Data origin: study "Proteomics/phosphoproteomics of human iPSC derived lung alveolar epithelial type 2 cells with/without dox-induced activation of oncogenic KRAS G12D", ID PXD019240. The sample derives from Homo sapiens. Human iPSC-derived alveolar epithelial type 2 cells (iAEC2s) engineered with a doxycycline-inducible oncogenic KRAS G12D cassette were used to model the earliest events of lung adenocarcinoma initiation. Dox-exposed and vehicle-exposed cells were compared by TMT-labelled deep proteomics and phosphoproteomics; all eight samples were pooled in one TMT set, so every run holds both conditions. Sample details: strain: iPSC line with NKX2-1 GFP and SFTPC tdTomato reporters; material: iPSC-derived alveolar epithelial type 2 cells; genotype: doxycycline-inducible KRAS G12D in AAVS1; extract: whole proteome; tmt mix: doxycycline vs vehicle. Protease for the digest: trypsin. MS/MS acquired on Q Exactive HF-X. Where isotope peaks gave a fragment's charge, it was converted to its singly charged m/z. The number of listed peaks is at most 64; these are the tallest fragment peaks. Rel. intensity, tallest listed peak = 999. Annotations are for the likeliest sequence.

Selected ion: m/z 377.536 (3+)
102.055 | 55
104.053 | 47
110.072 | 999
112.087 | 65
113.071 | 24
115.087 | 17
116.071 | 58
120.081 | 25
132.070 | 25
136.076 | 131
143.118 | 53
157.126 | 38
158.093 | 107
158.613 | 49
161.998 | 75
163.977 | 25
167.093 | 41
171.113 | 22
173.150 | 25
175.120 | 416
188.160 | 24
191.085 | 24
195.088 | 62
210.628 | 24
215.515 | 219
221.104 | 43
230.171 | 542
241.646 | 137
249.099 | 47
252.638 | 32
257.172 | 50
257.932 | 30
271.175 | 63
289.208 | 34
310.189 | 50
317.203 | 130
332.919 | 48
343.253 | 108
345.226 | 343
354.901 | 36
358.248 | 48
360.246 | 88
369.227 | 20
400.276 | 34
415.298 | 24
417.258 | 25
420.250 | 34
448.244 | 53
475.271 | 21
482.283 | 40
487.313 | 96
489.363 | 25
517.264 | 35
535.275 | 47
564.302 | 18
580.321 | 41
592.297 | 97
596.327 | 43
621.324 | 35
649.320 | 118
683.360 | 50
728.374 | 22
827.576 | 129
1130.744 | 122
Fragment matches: 110.072 [immonium H] | 230.171 [intact tag] | 175.120 [y1] | 345.226 [y3] | 241.646 [y4(2+)] | 317.203 [b1] | 649.320 [b5] | 158.093 [y1-NH3] | 592.297 [b4] | 112.087 [immonium R-NH3] | 271.175 [y2-NH3] | 195.088 [int. GH] | 448.244 [b2] | 143.118 [int. GL-CO] | 683.360 [y7] | 535.275 [b3] | 104.053 [immonium M] | 596.327 [y6] | 167.093 [int. GH-CO] | 482.283 [y4] | 621.324 [a5] | 517.264 [b3-H2O] | 420.250 [a2] | 289.208 [a1] | 171.113 [int. GL] | 564.302 [a4]
Best candidate: [TMT6plex]-SMSGGHGLR
Confidence: secure
Monoisotopic mass: 1129.5865 Da | Explained intensity: 65% | Bonds covered: 7 of 8 | From protein: Tuberin (TSC2, P49815) | Protein positions: 1130-1138 | Species: Homo sapiens | Neutral mass: 1129.586 Da | Stretches of unproven order: G7-L8